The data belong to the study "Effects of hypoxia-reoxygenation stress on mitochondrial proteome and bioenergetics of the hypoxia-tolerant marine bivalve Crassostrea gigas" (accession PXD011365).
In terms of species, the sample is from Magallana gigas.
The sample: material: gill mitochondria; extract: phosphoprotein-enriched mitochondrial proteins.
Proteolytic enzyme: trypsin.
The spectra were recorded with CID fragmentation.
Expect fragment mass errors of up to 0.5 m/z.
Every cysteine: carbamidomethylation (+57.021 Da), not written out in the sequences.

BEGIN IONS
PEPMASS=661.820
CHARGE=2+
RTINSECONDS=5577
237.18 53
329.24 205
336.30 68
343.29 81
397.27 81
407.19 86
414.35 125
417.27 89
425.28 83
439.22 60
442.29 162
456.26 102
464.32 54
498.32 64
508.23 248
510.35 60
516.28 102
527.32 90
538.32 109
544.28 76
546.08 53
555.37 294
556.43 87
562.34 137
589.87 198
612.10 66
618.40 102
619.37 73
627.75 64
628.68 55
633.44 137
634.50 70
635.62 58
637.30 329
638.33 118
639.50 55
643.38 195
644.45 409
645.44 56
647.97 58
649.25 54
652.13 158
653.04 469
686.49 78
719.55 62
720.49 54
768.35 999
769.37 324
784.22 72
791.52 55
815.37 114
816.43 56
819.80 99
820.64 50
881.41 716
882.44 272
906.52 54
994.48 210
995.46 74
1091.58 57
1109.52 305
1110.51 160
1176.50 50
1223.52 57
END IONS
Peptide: VNDLLMETMEK, 99%
Modified residues: none
Calculated monoisotopic mass: 1321.6258 Da
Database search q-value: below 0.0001
Organism: Magallana gigas
Stretches of unproven order: M9-E10
Peak assignments: 329.24: b3; 407.19: y3; 425.28: b4-NH3; 442.29: b4; 508.23: y4; 527.32: a5; 538.32: b5-NH3; 555.37: b5; 556.43: b5 M+1; 637.30: y5; 638.33: y5 M+1; 653.04: parent-H2O++; 686.49: b6; 768.35: y6; 769.37: y6 M+1; 815.37: b7; 816.43: b7 M+1; 881.41: y7; 882.44: y7 M+1; 994.48: y8; 995.46: y8 M+1; 1091.58: y9-H2O; 1109.52: y9; 1110.51: y9 M+1; 1176.50: b10; 1223.52: y10